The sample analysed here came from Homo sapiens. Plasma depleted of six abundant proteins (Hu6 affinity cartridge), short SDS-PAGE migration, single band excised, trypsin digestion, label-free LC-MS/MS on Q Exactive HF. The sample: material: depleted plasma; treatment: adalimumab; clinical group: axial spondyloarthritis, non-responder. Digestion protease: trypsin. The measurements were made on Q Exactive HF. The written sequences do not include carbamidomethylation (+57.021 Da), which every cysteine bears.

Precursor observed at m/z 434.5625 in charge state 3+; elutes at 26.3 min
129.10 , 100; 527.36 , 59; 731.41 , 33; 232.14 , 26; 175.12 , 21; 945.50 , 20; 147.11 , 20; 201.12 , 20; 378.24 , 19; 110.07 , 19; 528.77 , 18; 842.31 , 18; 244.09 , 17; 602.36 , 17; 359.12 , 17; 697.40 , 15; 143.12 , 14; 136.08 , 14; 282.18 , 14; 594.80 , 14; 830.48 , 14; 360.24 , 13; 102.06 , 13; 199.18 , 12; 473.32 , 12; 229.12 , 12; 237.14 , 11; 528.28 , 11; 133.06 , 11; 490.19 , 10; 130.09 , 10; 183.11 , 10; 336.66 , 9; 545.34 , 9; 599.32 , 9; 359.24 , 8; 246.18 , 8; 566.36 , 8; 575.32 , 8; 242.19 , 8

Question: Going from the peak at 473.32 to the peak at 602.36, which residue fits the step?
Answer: A residue mass of 129.04, that of glutamate (E), matches the observed gap of 129.04.

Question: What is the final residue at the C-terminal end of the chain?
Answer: R, that is, arginine.

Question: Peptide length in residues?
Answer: 11 residues.

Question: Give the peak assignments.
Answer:
175.12 y1 +R
232.14 y2 +G
360.24 y3 +K
473.32 y4 +L
602.36 y5 +E
731.41 y6 +E
830.48 y7 +V
945.50 y8 +N[Deamidated]
594.80 y10 2+ +DQ
229.12 b2 +ID
528.28 y9-H2O 2+
528.77 y9-NH3 2+
201.12 a2
359.12 int DQN[Deamidated]
102.06 imm(E)

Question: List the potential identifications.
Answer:
- IDQN[Deamidated]VEELKGR, fairly high, 85%
- IDQ[Deamidated]NVEELKGR, very low, 15%

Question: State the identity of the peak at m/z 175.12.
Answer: The ion y1 gives the peak at m/z 175.12; it corresponds to the last residue (R), charge 1+.

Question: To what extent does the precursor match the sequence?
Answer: The m/z should be 434.5614 in theory, so the error is +2.6 ppm.

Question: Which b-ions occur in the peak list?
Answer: b2.

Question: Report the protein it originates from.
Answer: Apolipoprotein A-IV (APOA4, P06727), residues 190 to 200.